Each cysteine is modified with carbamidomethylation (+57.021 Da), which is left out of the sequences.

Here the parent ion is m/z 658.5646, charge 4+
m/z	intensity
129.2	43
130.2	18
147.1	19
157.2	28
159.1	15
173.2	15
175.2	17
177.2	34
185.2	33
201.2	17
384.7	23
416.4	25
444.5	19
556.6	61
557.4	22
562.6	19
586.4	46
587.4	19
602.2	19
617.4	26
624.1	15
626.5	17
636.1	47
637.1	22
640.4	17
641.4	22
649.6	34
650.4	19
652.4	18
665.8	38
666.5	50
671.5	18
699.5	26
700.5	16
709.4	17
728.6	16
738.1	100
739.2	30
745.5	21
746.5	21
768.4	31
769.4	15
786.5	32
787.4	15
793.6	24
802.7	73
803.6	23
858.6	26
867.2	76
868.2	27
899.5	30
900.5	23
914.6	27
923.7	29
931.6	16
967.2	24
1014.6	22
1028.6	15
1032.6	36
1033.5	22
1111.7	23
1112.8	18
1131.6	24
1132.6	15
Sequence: RGEENISLEEGSPYRPVNGEENR
Estimated probability: 0.99
Calculated mass: 2630.2321 Da
Error: -1.1 ppm
Share of listed intensity explained: 43%
Cleavages seen: 11 of 22
Protein: Hemicentin-1-like (A0A913YRP2)
Residues: 1335-1357
Peak annotations: 175.2 = y1; 914.6 = y8; 617.4 = y10^2; 665.8 = y11^2; 709.4 = y12^2; 738.1 = y13^2; 802.7 = y14^2; 867.2 = y15^2; 923.7 = y16^2; 967.2 = y17^2; 586.4 = b5; 699.5 = b6; 786.5 = b7; 899.5 = b8; 1028.6 = b9; 157.2 = y1-H2O; 793.6 = y14-H2O^2; 768.4 = b7-H2O; 129.2 = a1; 1014.6 = b18^2 or y18-H2O^2; 587.4 = b5+i; 787.4 = b7+i

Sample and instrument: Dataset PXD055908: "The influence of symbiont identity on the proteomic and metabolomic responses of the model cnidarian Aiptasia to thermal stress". The biological material was derived from Exaiptasia diaphana. Conditions of this sample: material: host tissue fraction (symbionts removed). Cleavage enzyme: trypsin. The fragmentation method was HCD, and the measurements were made on Orbitrap Fusion Lumos. The fragment scans are low resolution (about ±0.5 m/z).